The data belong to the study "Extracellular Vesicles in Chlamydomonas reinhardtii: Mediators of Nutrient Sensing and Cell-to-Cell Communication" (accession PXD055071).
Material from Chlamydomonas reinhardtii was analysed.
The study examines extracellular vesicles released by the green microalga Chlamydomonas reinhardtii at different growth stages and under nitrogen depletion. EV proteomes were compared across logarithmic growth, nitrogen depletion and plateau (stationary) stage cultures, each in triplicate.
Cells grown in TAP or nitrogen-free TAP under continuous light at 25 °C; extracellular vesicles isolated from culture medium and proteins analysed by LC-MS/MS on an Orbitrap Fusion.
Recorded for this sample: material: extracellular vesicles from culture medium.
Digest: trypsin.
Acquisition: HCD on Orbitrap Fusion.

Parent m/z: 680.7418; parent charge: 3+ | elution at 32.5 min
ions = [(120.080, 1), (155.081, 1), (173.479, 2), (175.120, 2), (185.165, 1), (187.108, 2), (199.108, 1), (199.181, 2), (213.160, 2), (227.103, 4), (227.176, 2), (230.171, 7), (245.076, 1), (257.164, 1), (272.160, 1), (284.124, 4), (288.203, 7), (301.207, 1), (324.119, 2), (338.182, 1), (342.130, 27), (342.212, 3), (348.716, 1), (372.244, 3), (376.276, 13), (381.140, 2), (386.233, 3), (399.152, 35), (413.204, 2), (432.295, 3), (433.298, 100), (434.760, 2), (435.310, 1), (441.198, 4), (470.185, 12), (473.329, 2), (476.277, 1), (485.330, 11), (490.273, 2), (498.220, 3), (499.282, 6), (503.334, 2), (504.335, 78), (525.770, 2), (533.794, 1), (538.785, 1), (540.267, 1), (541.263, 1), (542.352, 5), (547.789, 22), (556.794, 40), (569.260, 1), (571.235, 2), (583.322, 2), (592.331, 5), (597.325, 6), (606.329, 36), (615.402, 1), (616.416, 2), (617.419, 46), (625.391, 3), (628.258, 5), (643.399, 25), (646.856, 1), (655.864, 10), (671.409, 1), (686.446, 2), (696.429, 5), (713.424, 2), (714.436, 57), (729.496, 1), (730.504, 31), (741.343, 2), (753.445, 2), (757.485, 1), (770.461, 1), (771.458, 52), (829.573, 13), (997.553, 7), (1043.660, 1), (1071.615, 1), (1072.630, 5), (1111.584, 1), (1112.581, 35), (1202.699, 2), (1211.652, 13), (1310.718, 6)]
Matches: {"(+229.16)-AAIGTAGPEDVVLLAGK(+229.16)": "99%"}
PTMs: a TMT 6/10/11-plex tag on the N-terminus and a TMT 6/10/11-plex tag on K17 | Molecular formula: C86[13C]8H160N20[15N]2O27 | Explained intensity: 74% | Bond coverage: 15 of 16 | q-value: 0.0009 | Protein match: Mur ligase central domain-containing protein (CHLRE_12g519900v5, A0A2K3D404) | Location: 707-723 | Species: Chlamydomonas reinhardtii | Neutral mass: 2039.204 Da | Order not shown by the fragments: P8-E9
Explained peaks: internal GP = 155.081; internal VL-CO = 185.165; internal PE-CO = 199.108; internal LL-CO = 199.181; internal VL = 213.160; internal PE = 227.103; internal LL = 227.176; cleaved tag = 230.171; internal ED = 245.076; internal IGT = 272.160; internal GPE = 284.124; b1 = 301.207; internal PED-H2O = 324.119; internal PED = 342.130; b2 = 372.244; y1 = 376.276; internal GPED = 399.152; y2 = 433.298; internal PEDV = 441.198; b3 = 485.330; y3 = 504.335; internal PEDVV = 540.267; b4 = 542.352; a5 = 615.402; y4 = 617.419; b5-H2O = 625.391; b5 = 643.399; a6 = 686.446; b6-H2O = 696.429; b6 = 714.436; y5 = 730.504; b7-H2O = 753.445; b7 = 771.458; y6 = 829.573; b9 = 997.553; y8 = 1043.660; b10 = 1112.581; b11 = 1211.652; b12 = 1310.718